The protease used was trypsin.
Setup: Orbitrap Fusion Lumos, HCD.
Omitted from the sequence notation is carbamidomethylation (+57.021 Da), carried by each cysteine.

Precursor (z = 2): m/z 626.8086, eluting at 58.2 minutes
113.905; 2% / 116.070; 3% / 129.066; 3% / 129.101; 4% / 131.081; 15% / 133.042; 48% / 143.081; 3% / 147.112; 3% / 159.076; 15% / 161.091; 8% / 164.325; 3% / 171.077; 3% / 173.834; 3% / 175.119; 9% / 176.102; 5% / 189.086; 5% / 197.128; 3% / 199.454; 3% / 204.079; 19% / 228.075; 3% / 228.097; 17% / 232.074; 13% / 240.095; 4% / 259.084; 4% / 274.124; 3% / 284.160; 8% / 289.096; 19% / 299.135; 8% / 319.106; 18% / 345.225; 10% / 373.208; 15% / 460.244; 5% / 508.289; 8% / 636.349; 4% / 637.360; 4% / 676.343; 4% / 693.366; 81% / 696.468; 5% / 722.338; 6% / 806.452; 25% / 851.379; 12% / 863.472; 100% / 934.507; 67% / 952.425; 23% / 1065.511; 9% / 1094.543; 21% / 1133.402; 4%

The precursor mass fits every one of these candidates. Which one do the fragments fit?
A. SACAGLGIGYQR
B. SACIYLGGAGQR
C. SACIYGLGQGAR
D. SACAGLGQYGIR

Best fit: D
b and y ions matched to peaks: 9 for A, 5 for B, 5 for C and 11 for D.

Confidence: high
Interpreted peaks: [(129.066, "int. AG"), (131.081, "a2"), (133.042, "C(cam) immonium"), (159.076, "b2"), (175.119, "y1"), (204.079, "int. AC-CO"), (232.074, "int. AC"), (289.096, "int. CAG"), (319.106, "b3"), (345.225, "y3"), (508.289, "y4"), (636.349, "y5"), (676.343, "y6-NH3"), (693.366, "y6"), (806.452, "y7"), (863.472, "y8"), (934.507, "y9"), (1094.543, "y10")]
Further peaks fit a co-eluting peptide: TSLTEDFSPEK/2 at m/z 627.30, with y1 147.112, b2 189.086, y3 373.208, y6 722.338, y7 851.379, y8 952.425, y9 1065.511